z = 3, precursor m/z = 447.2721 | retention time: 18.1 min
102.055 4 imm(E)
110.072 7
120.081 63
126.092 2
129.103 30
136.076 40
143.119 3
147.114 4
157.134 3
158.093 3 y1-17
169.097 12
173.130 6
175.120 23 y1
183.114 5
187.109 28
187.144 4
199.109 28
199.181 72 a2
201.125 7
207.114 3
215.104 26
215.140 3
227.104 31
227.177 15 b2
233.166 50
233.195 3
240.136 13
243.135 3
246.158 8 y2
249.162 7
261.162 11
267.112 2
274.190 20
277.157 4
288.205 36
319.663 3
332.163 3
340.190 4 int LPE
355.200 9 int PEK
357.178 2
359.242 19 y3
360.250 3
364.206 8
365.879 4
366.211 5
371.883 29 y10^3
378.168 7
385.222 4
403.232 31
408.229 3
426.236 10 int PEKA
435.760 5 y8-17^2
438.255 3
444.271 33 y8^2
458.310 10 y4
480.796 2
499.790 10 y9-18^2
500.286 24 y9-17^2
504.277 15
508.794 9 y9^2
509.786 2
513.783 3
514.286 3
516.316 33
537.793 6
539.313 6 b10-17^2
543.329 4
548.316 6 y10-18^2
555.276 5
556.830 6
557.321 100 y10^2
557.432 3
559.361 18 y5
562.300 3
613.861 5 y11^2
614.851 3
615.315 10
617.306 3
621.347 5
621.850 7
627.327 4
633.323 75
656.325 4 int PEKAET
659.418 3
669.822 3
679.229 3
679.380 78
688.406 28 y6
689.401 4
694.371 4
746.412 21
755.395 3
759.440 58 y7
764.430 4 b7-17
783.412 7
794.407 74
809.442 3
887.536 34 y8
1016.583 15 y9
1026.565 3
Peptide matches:
  LLPEKAETVLAR (secure, 99%)
Modifications: none; Formula: C60H106N16O18; Error: +5.5 ppm; Backbone bonds with an ion: 11 of 11; Organism: Acididesulfobacillus acetoxydans
Looks chimeric with: VDYIEVR, charge 2, m/z 447.24; its peaks: b2 215.104, y2 274.190, b3 378.168, y3 403.232, y4 516.316, y5 679.380, y6 794.407

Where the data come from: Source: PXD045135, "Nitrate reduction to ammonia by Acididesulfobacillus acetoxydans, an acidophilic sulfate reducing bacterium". Sample from Acididesulfobacillus acetoxydans. Conditions of this sample: strain: DSM 29876; material: cells; medium: anoxic basal medium with glycerol and yeast extract; time: mid-exponential phase; treatment: nitrate as electron acceptor (20 mM nitrate). Digestion of the proteins employed trypsin. Run on Orbitrap Exploris 480, fragmented with HCD.